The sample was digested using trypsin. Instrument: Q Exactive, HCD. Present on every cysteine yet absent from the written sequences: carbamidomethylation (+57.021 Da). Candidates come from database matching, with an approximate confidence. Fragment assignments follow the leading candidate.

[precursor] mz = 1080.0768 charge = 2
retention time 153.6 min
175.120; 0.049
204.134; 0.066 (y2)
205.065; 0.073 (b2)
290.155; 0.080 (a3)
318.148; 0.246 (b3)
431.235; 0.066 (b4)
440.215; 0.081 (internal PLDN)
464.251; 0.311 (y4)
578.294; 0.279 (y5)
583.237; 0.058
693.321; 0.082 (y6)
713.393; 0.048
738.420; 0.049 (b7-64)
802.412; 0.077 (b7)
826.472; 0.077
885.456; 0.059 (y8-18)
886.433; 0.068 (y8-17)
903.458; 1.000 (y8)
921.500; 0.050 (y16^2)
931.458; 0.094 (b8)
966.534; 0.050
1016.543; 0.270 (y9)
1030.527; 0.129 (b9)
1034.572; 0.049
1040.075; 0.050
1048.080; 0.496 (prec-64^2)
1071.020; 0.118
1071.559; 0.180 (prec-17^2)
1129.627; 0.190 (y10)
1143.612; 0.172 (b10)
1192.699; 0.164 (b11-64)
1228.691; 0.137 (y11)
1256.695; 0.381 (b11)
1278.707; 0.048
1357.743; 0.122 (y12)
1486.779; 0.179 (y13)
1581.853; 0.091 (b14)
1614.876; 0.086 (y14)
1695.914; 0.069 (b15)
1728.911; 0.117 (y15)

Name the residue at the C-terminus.
Residue: lysine (K).

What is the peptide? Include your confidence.
M(ox)GLINKEEVLLPLDNPYGK
Probability correct: 99%
Also possible: none

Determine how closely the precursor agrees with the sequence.
With a calculated m/z of 1080.0745, the error comes to +2.2 ppm.